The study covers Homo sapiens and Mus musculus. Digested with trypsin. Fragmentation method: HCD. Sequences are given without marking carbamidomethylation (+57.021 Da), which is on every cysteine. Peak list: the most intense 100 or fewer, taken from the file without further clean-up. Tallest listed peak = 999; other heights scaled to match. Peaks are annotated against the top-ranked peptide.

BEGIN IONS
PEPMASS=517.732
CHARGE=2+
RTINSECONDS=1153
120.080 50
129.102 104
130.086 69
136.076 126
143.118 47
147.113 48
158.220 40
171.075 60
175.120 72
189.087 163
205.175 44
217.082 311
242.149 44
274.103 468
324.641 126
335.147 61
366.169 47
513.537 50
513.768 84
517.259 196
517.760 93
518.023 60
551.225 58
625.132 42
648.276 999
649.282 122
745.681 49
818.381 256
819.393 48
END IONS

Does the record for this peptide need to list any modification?
Modifications to report: none.

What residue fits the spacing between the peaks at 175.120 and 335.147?
The match is cysteine (C) with carbamidomethylation: gap 160.027, residue mass 160.031.

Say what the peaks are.
175.120 -> y1; 335.147 -> y2; 551.225 -> y4; 648.276 -> y5; 324.641 -> y5 2+; 818.381 -> y7; 217.082 -> b2; 274.103 -> b3; 189.087 -> a2; 649.282 -> y5 isotope

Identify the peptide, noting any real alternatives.
SEGLPSECR [99%]